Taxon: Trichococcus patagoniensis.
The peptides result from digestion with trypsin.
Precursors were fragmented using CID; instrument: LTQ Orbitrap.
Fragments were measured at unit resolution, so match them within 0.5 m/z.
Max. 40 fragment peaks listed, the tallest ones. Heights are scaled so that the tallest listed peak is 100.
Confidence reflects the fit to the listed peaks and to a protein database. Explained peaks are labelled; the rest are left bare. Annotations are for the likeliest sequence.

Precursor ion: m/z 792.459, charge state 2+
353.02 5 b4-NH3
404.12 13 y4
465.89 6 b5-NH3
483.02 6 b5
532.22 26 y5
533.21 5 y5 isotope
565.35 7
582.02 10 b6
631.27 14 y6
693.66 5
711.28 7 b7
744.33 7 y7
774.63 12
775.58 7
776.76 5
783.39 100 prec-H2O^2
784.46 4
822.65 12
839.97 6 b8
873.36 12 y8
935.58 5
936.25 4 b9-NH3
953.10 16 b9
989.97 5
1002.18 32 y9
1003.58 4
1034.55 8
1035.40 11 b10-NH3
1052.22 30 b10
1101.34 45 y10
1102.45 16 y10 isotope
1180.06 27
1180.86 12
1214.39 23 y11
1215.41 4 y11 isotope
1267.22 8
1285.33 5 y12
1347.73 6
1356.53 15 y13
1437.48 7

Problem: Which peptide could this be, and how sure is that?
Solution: QVAAIVEEIVQSVAK, probability 0.99

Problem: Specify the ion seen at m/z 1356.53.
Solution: The peak at m/z 1356.53 comes from y13, that is, the last 13 residues (AAIVEEIVQSVAK), charge 1+.

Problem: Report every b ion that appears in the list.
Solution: b5, b6, b7, b8, b9 and b10.